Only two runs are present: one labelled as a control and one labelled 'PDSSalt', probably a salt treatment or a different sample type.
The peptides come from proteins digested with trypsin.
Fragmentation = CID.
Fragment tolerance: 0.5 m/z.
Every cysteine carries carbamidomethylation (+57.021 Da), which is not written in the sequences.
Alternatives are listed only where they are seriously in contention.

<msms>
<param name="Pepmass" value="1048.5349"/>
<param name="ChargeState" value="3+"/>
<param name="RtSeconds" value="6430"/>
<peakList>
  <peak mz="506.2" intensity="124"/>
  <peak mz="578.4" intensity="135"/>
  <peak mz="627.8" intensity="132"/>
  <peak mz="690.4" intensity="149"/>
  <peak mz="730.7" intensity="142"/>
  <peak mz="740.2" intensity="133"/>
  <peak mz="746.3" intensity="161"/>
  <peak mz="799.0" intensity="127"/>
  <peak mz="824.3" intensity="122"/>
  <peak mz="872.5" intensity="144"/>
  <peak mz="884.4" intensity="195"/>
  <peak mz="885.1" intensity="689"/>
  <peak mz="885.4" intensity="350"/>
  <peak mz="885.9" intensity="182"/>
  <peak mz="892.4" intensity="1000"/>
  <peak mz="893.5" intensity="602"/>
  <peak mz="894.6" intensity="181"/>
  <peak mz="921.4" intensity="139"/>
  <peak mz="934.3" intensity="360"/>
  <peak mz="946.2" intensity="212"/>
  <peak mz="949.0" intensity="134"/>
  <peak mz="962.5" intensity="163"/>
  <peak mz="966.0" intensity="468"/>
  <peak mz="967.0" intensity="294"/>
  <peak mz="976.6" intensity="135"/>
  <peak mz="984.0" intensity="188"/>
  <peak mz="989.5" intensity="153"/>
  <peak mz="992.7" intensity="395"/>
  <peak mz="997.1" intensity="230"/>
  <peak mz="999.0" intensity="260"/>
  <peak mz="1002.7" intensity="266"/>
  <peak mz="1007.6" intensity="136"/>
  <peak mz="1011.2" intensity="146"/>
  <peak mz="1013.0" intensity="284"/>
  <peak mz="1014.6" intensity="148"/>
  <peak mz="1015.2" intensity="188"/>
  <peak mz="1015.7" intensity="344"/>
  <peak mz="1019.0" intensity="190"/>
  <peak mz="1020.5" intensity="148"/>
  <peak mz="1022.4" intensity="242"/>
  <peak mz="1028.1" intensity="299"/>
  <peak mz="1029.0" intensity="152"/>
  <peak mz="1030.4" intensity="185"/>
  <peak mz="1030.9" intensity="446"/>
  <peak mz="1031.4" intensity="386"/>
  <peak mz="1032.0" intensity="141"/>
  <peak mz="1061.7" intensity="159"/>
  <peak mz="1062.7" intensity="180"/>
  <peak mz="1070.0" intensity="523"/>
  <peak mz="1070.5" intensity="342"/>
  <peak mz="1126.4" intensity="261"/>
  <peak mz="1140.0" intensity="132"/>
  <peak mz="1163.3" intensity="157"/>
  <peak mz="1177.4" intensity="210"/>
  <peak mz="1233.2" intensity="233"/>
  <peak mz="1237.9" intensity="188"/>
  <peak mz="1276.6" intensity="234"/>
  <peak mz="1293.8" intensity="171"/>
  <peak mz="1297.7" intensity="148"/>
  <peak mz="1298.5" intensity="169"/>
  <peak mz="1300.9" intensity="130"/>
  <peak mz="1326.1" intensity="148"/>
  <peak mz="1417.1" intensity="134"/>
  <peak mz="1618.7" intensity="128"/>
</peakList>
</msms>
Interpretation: YAAIFNFGDSLVDAGNLVVDGIPEYLATAK
Certainty: 60%
Measured neutral mass: 3142.583 Da
Assigned peaks: 884.4 b8, 885.1 b17^2, 892.4 y8, 893.5 y8 M+1, 934.3 b18^2, 984.0 b19^2, 1062.7 y10, 1070.0 b21^2, 1126.4 b22^2, 1276.6 y12, 1298.5 b12